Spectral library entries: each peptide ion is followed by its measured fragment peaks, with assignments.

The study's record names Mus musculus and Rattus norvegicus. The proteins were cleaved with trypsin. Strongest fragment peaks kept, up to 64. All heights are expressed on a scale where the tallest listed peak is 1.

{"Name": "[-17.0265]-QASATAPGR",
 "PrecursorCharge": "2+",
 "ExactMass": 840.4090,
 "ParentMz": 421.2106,
 "mass_to_charge": [670.396,659.343,641.333,581.293,572.312,554.304,542.305,511.260,501.276,499.296,495.217,483.264,467.223,457.247,442.192,424.181,412.717,412.204,406.171,404.194,403.201,400.229,396.185,341.144,329.192,323.134,321.172,313.148,312.166,299.650,295.139,285.153,277.655,270.108,269.159,260.124,252.097,242.136,242.112,232.140,216.098,213.066,183.076,175.119,175.070,173.092,172.107,165.099,159.076,158.092,155.081,147.113,147.076,145.097,131.081,130.086,129.102,129.065,127.086,120.081,113.071,112.087,110.071,101.071],
 "ab": [0.035,0.047,0.035,0.021,0.107,0.049,0.085,0.029,0.724,0.023,0.030,0.028,0.080,0.032,0.095,0.337,0.039,0.044,0.066,0.026,0.030,0.591,0.029,0.080,1.000,0.096,0.067,0.096,0.156,0.021,0.140,0.030,0.077,0.205,0.025,0.062,0.067,0.024,0.169,0.059,0.027,0.022,0.090,0.262,0.030,0.075,0.029,0.071,0.073,0.029,0.139,0.027,0.041,0.043,0.120,0.025,0.131,0.030,0.031,0.027,0.025,0.022,0.031,0.020],
 "label": ["","y7","y7-H2O","","y6","y6-H2O","","","y5","","b6-H2O","y5-H2O","","","b5","b5-H2O","","p-H2O(2+)","","","","y4","","b4","y3","b4-H2O","y7-H2O(2+)","a4","y3-NH3","","","","y6-H2O(2+)","b3","","internal SAT","b3-H2O","y5-H2O(2+)","a3","y2","","","b2","y1","","internal AT","","","internal AS","y1-NH3","a2","","","internal AT-CO","internal AS-CO","","","","","","","immonium R-NH3","","immonium Q"]}
Estimated confidence: 0.99

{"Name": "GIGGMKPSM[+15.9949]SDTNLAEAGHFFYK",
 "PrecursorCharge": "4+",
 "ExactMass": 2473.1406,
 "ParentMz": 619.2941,
 "mass_to_charge": [1182.590,1123.443,1122.454,1069.506,1068.500,1038.477,1009.480,1008.437,998.471,997.470,980.456,965.937,957.423,933.927,925.422,923.406,907.360,880.429,879.426,869.426,852.387,811.394,807.475,798.391,782.383,769.019,763.360,749.271,741.369,705.337,613.273,606.289,604.311,552.724,535.756,535.261,534.186,512.221,490.736,457.242,435.219,374.184,310.176,272.168,260.141,242.149,229.118,228.134,201.122,201.087,200.139,187.143,175.118,173.128,171.113,147.112,143.117,136.076,130.086,129.102,120.081,110.071,104.053,102.055],
 "ab": [0.029,0.027,0.062,0.171,0.052,0.056,0.069,0.036,0.131,0.024,0.036,0.057,0.026,0.034,0.023,0.021,0.030,0.063,0.023,0.123,0.030,0.026,0.027,0.084,0.030,0.033,0.021,0.026,0.031,0.049,0.036,0.048,0.045,0.030,0.021,0.037,0.026,0.060,0.026,0.026,0.021,0.023,0.048,0.022,0.031,0.024,0.066,0.033,0.205,0.025,0.020,0.025,0.029,0.066,0.222,0.074,1.000,0.050,0.028,0.387,0.069,0.050,0.037,0.037],
 "label": ["y10","","","y9","","","","","y8","","y8-H2O","y17(2+)","y17-NH3(2+)","y17-CH4SO(2+)","","","","","","y7","","","","y6","","","","","y5","","","","y4","","y9(2+) isotope","y9(2+)","internal PSM[+15.9949]SD","","y8-H2O(2+)","y3","y7(2+)","internal GGMK","y2","","internal MK","","","b3","","internal AE","a3","","","","b2","y1","a2","immonium Y","y1-NH3","y1-H2O","immonium F","immonium H","immonium M","immonium E"]}
Estimated confidence: 0.90
Other candidates: GIGGM[+15.9949]KPSMSDTNLAEAGHFFYK (prob. 0.10)

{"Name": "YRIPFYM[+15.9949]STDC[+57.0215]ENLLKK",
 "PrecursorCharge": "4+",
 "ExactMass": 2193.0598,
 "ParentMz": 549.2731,
 "mass_to_charge": [1207.595,1120.551,1019.517,904.486,899.533,872.469,840.439,812.439,786.443,759.347,744.453,727.355,679.374,677.818,677.375,649.380,645.816,637.315,615.413,609.293,604.301,595.295,560.784,558.333,510.259,501.373,452.747,433.255,420.721,406.723,405.259,395.237,388.289,364.179,325.193,320.172,311.103,303.143,278.113,275.206,265.656,251.659,235.073,230.081,227.175,217.132,211.526,211.505,199.180,189.087,175.118,171.112,171.076,161.091,147.113,143.081,136.075,133.042,130.086,129.102,120.081,119.049,116.071,102.055],
 "ab": [0.075,0.044,0.102,0.122,0.030,0.087,0.173,0.082,0.033,0.035,0.070,0.060,0.036,0.128,0.622,0.258,0.053,0.033,0.053,0.033,0.187,0.059,0.067,0.038,0.076,0.040,0.095,0.506,0.037,0.065,0.071,0.042,0.055,0.041,0.093,0.159,0.057,0.112,0.033,0.135,0.074,0.038,0.054,0.136,0.032,0.058,0.032,0.062,0.088,0.042,0.061,0.033,0.049,0.036,0.154,0.049,1.000,0.050,0.097,0.282,0.136,0.048,0.032,0.061],
 "label": ["y10","y9","y8","y7","","","b6","a6","","y12(2+)","y6","y12-CH4SO(2+)","","y11(2+)","b5","a5","y11-CH4SO(2+)","","y5","","y10(2+)","y10-H2O(2+)","y9(2+)","","y8(2+)","y4","y7(2+)","b3","b6(2+)","","a3","","y3","","","b2","internal YM[+15.9949]","b2-NH3","","y2","b4(2+)","","internal M[+15.9949]S","","internal LL","b3(2+)","","","internal LL-CO","internal ST","","","internal ST-H2O","internal ST-CO","y1","","immonium Y","immonium C(cam)","y1-NH3","y1-H2O","immonium F","","","immonium E"]}
Estimated confidence: 0.99

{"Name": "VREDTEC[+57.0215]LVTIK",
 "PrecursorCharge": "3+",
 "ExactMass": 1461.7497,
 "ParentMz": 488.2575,
 "mass_to_charge": [890.359,862.411,844.462,799.358,763.363,733.423,730.333,702.340,671.347,663.338,648.336,602.304,601.291,583.284,573.393,573.303,557.262,549.270,542.299,500.243,460.311,456.226,442.298,436.184,427.995,409.980,391.967,373.188,361.244,356.665,353.219,314.206,296.197,287.154,278.146,274.120,273.142,260.196,246.126,240.096,239.150,235.082,229.119,213.159,212.606,207.087,201.123,187.143,185.165,183.113,175.118,173.128,171.091,147.112,144.080,136.075,133.043,130.086,130.049,129.102,129.066,120.080,116.016,102.055],
 "ab": [0.407,0.135,0.135,0.242,0.497,0.852,0.866,0.278,0.190,0.155,0.160,0.162,0.981,0.511,0.756,0.174,0.144,0.180,0.184,0.824,0.865,0.256,0.165,0.168,0.455,0.327,0.278,0.195,0.994,0.158,0.250,0.238,0.214,0.176,0.134,0.242,0.140,0.546,0.288,0.143,0.265,0.205,0.162,0.260,0.174,0.217,0.490,0.287,0.771,0.166,0.268,0.340,0.156,1.000,0.250,0.146,0.825,0.449,0.257,0.931,0.150,0.250,0.190,0.974],
 "label": ["b7","","y7-H2O","","","y6","b6","a6","","","","b5 isotope","b5","b5-H2O","y5","a5","","","","b4","y4","","y4-H2O","","","","","internal C[+57.0215]LV","y3","b6-H2O(2+)","","internal LVT","internal LVT-H2O","","","internal C[+57.0215]L","","y2","internal C[+57.0215]L-CO","","b2-NH3","","","","","","internal VT","","","internal VT-H2O","","internal VT-CO","","y1","","","immonium C(cam)","y1-NH3","","y1-H2O","","b2-NH3(2+)","","immonium E"]}
Estimated confidence: 0.99